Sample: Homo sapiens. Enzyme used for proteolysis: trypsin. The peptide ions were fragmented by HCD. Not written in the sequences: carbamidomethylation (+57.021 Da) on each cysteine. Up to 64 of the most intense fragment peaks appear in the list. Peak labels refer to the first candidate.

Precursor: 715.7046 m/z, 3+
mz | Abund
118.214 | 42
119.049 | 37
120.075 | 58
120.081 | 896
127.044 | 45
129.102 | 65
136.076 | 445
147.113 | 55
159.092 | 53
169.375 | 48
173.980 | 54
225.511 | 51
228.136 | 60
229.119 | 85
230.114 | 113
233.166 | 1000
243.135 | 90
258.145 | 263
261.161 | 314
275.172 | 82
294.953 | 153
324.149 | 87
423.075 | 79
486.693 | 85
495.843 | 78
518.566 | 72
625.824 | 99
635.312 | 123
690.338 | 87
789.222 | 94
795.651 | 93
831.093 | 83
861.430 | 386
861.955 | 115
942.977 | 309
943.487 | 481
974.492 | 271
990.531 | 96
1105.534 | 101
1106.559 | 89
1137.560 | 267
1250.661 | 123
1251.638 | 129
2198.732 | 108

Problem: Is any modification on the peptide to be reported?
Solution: No.

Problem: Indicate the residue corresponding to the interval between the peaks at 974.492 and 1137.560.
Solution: The distance between the peaks is 163.068, which fits the residue mass of tyrosine (Y), 163.063.

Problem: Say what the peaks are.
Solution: y1 at 147.11; y2 at 275.17; y8 at 974.49; y9 at 1137.56; y10^2+ at 625.82; y11^2+ at 690.34; y15^2+ at 942.98; b2 at 261.16; y1-18 at 129.10; y2-17 at 258.15; b8-18 at 990.53; a2 at 233.17; internal-LN at 228.14; internal-TQ at 230.11; internal-LE at 243.14; Imm-F at 120.08; Imm-Y at 136.08; y15^2+ 13C at 943.49

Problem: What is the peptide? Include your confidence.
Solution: FLYTQLELYLNNKDDQK 99%